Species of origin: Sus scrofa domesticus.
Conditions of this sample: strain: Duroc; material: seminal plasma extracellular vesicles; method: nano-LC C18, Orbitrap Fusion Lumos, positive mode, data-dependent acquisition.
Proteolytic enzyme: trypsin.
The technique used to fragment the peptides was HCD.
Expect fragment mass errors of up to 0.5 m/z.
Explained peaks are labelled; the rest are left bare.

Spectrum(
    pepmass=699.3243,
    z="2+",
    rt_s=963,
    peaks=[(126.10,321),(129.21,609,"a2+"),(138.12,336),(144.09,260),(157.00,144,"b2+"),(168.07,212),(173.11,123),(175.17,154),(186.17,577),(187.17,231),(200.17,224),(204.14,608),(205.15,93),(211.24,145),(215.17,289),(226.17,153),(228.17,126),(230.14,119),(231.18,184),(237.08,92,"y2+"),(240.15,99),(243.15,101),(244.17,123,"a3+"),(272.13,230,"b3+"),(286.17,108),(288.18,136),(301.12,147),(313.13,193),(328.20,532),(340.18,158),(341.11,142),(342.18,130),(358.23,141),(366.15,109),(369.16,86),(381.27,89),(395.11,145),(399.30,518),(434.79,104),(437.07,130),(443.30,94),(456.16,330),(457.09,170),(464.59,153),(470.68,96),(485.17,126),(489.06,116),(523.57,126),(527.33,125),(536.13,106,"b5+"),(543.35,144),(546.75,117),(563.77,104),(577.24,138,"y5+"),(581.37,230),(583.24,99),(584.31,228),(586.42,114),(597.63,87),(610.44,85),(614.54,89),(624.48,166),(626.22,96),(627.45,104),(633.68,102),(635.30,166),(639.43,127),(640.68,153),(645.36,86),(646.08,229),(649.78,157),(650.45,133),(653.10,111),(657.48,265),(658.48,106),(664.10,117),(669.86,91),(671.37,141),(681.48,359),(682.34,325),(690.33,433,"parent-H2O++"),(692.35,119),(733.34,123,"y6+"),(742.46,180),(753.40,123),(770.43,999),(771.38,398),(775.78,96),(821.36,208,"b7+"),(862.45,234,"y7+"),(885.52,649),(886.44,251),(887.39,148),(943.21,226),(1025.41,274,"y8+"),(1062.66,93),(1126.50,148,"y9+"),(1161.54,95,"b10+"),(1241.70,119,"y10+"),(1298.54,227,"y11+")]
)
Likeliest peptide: VGDTYERPKDSM
Confidence in the match: 99%
Elemental formula: C58H92N16O22S; Calculated monoisotopic mass: 1396.6293 Da; Mass error: +3.4 ppm; Backbone bonds with an ion: 8 of 11; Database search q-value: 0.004; Precursor neutral mass: 1396.634 Da; Order not fixed by the main ion series: P8-D10, S11-M12